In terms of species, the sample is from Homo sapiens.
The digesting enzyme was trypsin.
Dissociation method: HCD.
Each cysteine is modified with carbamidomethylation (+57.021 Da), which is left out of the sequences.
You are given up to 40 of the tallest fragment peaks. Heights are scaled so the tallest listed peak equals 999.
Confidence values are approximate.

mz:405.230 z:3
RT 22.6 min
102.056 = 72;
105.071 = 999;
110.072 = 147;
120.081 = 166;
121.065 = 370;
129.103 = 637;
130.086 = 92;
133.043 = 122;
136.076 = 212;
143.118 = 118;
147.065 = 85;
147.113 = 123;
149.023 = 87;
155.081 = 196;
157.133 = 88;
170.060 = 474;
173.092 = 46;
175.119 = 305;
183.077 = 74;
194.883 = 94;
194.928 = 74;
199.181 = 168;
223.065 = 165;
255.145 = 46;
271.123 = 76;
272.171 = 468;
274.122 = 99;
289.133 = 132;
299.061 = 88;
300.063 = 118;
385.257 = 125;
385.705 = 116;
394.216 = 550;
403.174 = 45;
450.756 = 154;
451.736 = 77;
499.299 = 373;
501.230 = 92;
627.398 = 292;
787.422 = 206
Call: EAIICKNIPR
P(correct): 99%
Formula: C52H92N16O15S | Matched intensity: 38% | Cleavages seen: 7 of 9 | Source protein: Isocitrate dehydrogenase [NADP] cytoplasmic (IDH1, O75874) | Neutral mass: 1212.668 Da | Order not fixed by the main ion series: E1-I3
Marked peaks: [(175.119, "y1"), (272.171, "y2"), (385.257, "y3"), (499.299, "y4"), (627.398, "y5"), (787.422, "y6"), (394.216, "y6++"), (450.756, "y7++"), (255.145, "y2-NH3"), (385.705, "y6-NH3++"), (183.077, "b2-H2O"), (102.056, "a1"), (173.092, "a2"), (403.174, "internal CKN"), (133.043, "imm. C(cam)")]